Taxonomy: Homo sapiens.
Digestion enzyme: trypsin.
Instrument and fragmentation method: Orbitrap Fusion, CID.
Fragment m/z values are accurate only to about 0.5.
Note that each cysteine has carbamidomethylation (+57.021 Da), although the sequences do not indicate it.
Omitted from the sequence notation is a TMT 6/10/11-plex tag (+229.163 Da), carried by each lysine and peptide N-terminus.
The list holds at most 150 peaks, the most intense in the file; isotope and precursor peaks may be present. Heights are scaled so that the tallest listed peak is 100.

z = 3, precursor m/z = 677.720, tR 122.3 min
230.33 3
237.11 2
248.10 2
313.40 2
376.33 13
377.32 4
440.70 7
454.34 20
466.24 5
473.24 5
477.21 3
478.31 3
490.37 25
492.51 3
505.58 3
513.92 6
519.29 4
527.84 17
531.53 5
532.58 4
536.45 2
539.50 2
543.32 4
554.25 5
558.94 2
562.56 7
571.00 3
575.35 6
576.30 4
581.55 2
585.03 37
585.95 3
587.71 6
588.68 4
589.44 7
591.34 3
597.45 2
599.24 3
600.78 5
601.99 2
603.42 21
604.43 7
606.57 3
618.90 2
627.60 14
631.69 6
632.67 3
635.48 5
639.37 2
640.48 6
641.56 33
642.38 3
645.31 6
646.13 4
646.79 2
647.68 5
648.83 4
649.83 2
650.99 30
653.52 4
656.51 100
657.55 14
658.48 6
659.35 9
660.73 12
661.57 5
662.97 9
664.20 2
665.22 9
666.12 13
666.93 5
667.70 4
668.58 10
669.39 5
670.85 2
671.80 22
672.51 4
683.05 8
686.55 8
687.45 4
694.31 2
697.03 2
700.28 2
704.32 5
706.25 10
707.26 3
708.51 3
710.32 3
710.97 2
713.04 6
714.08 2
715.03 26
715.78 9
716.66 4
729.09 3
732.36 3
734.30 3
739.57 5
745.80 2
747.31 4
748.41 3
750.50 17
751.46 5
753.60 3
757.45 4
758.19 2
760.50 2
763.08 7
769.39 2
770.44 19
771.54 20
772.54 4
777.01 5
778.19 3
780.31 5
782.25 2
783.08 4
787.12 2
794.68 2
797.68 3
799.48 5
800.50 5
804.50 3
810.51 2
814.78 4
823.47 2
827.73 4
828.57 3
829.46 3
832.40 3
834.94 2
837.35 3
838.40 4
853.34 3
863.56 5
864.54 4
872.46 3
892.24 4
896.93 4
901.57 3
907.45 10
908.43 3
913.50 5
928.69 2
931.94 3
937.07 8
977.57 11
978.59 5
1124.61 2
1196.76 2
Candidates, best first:
1) EALINHFNLM[Oxidation]INK (almost certain)
Molecular formula: C86[13C]8H153N21[15N]2O24S
Explained intensity: 44%
Bonds covered: 10 of 12
Protein: Sterile alpha motif domain-containing protein 9 (SAMD9, Q5K651)
Protein's organism: Homo sapiens
Precursor neutral mass: 2030.138 Da
Order not fixed by the main ion series: E1-L3
Interpreted peaks: 656.51 b4, 585.03 b8^2+, 641.56 b9^2+, 715.03 b10^2+, 490.37 y2, 671.80 precursor-H2O^3+, 603.42 y3, 771.54 b11^2+, 454.34 b6^2+, 770.44 b5, 750.50 y4, 527.84 b7^2+, 657.55 b4 M+1, 376.33 y1, 977.57 y6, 907.45 b6, 604.43 y3 M+1, 978.59 y6 M+1, 863.56 y5, 751.46 y4 M+1, 377.32 y1 M+1, 543.32 b3, 908.43 b6 M+1, 1124.61 y7